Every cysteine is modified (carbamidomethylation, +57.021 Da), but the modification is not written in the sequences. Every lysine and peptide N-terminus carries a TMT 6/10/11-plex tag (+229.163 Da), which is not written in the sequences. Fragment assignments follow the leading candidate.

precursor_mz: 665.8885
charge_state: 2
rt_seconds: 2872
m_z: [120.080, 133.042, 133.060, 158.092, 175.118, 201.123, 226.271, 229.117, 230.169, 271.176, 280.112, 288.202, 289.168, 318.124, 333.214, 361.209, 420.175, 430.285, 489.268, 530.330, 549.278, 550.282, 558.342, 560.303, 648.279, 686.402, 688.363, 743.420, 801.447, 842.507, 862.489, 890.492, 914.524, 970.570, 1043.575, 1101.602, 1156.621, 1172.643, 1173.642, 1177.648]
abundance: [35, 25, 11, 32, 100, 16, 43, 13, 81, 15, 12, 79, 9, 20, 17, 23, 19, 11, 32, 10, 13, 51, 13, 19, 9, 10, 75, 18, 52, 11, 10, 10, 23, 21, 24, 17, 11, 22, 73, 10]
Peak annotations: {"158.092": "y1-NH3", "175.118": "y1", "230.169": "whole tag", "271.176": "y2-NH3", "288.202": "y2", "333.214": "a1", "361.209": "b1", "489.268": "b2", "530.330": "y4", "560.303": "b3", "688.363": "b4", "801.447": "b5", "842.507": "y7", "914.524": "b6", "970.570": "y8", "1043.575": "b7"}
Candidate peptides:
1) MQAQLLELR, confident
PTMs: only the fixed ones | Formula: C55[13C]4H104N15[15N]O16S | Explained intensity: 56% | Backbone bonds with an ion: 8 of 8 | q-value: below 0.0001 | From protein: GRIP1-associated protein 1 (GRIPAP1, Q4V328) | Location: 13-21 | Observed mass: 1329.762 Da | Order not shown by the fragments: none

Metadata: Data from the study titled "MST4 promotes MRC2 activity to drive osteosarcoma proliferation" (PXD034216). Derived from Homo sapiens. Enzymatic digestion was performed using trypsin. Acquired on Orbitrap Fusion with HCD.